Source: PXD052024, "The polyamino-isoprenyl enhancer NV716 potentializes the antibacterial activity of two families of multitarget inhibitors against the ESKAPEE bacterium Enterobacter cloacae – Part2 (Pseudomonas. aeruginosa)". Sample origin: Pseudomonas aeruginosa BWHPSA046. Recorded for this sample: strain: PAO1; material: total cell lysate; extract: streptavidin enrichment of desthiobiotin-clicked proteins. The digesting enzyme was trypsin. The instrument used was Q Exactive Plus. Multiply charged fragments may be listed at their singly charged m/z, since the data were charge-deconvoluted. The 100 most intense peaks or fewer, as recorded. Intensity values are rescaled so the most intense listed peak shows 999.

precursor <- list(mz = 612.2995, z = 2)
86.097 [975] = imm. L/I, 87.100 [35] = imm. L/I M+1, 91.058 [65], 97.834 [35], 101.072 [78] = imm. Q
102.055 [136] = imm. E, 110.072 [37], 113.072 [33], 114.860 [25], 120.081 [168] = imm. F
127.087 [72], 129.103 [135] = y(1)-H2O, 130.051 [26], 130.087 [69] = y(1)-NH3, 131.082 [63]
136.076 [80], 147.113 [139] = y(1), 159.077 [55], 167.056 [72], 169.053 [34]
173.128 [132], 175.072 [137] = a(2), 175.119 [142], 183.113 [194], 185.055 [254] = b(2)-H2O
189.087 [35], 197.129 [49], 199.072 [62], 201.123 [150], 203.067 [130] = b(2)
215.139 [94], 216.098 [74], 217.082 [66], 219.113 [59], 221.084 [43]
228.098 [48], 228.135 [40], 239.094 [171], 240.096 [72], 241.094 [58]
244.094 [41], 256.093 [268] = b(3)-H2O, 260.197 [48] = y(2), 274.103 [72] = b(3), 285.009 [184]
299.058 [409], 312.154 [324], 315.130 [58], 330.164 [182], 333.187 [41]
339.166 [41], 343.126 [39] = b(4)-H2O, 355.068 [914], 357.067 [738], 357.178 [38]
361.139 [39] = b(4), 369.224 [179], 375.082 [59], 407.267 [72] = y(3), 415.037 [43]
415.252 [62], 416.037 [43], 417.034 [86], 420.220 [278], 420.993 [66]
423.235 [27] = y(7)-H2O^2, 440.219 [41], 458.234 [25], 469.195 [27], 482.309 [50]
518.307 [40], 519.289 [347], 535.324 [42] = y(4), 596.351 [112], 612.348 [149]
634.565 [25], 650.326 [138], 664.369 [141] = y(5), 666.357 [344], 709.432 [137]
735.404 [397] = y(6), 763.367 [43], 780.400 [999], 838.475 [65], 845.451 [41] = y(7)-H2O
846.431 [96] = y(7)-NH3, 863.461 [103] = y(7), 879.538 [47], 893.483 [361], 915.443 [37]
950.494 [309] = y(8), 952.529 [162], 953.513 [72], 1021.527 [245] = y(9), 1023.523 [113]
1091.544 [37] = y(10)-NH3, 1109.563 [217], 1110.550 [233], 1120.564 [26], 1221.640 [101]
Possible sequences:
1. DSASQAEQFLK (prob. 99%)
Mods: none; Calculated monoisotopic mass: 1222.5830 Da; Explained intensity: 30%; Backbone bonds with an ion: 9 of 10; Observed mass: 1222.584 Da; Peptide ends: one end was not made by the enzyme; Order not fixed by the main ion series: D1-S2